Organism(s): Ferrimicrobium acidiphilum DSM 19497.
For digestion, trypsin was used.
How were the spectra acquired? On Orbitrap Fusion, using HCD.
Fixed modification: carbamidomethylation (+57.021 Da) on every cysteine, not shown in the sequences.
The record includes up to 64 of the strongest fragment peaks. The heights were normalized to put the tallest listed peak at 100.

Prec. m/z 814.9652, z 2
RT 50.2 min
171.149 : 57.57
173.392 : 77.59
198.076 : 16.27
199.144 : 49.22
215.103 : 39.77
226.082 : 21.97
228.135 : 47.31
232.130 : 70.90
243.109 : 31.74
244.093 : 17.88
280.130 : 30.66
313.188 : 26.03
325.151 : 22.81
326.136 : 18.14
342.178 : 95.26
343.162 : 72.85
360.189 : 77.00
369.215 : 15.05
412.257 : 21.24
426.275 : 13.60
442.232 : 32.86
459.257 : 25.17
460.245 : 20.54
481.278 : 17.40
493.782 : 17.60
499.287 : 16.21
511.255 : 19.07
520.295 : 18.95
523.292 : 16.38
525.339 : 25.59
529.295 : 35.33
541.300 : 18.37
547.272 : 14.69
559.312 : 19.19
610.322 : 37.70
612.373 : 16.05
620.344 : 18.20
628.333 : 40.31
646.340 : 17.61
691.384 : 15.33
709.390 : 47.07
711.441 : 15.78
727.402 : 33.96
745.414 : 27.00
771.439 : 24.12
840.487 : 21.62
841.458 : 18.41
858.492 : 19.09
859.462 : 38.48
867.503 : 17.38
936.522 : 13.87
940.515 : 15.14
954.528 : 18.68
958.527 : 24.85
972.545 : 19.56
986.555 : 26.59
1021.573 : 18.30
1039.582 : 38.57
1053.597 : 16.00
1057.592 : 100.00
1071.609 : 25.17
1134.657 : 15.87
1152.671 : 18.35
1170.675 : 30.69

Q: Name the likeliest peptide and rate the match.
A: VVSTTASVLQALVQNV
Reliability: high, 99%
Next best: none found

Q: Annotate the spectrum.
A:
y2 232.130
y3 360.189
y4 459.257
y7 771.439
b2 199.144
b6 559.312
b7 646.340
b8 745.414
b9 858.492
b10 986.555
b11 1057.592
b12 1170.675
y2-NH3 215.103
y3-H2O 342.178
y3-NH3 343.162
y4-NH3 442.232
y8-NH3 867.503
y10-NH3 1053.597
b4-H2O 369.215
b6-H2O 541.300
b7-H2O 628.333
b8-H2O 727.402
b9-H2O 840.487
b11-H2O 1039.582
b12-H2O 1152.671
a2 171.149
internal VQ 228.135
internal QN 243.109
internal LQA 313.188
internal VLQA 412.257
internal LQAL 426.275

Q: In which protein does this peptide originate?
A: Flagellar hook protein FlgE (flgE, A0A0D8FTH9), residues 419 to 434.

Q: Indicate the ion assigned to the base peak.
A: For m/z 1057.592, the assignment is b11: the first 11 residues (VVSTTASVLQA), charge 1+.

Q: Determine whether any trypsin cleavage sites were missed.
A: No missed cleavages.